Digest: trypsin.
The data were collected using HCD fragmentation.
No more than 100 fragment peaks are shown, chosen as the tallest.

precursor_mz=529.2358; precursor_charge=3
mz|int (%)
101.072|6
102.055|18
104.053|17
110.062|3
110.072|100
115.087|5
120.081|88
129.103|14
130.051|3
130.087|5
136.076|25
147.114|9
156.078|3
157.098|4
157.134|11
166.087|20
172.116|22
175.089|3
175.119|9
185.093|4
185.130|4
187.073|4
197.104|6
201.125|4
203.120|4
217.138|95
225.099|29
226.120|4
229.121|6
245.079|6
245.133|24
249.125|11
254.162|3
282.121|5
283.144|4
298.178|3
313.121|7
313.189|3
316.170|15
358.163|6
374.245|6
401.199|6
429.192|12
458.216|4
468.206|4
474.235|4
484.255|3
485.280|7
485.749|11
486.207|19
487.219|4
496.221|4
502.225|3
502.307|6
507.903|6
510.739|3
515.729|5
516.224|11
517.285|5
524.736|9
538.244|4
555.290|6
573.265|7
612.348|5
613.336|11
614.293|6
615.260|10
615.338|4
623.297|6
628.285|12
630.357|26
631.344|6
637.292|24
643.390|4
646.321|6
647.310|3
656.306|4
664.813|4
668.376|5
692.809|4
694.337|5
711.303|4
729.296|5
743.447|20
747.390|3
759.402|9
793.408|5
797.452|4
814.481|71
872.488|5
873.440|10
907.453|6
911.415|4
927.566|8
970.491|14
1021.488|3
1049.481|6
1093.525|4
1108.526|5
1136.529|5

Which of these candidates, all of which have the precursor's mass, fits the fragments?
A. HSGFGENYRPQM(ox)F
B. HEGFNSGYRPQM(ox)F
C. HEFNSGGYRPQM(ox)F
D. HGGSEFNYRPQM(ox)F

A, that is, HSGFGENYRPQM(ox)F.

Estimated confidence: 99%
Ion assignments:
y1+ 166.09
y2+ 313.12
y5+ 694.34
b2+ 225.10
b3+ 282.12
b4+ 429.19
b5+ 486.21
b6+ 615.26
b7+ 729.30
b9++ 524.74
b10++ 573.27
b11++ 637.29
y2-CH4SO+ 249.13
y4-CH4SO+ 474.24
y6-CH4SO+ 793.41
b5-H2O+ 468.21
b9-H2O++ 515.73
b9-NH3++ 516.22
b11-H2O++ 628.29
a2+ 197.10
a5+ 458.22
parent-CH4SO+++ 507.90
immonium Q 101.07
immonium E 102.06
immonium M 104.05
immonium H 110.07
immonium F 120.08
immonium Y 136.08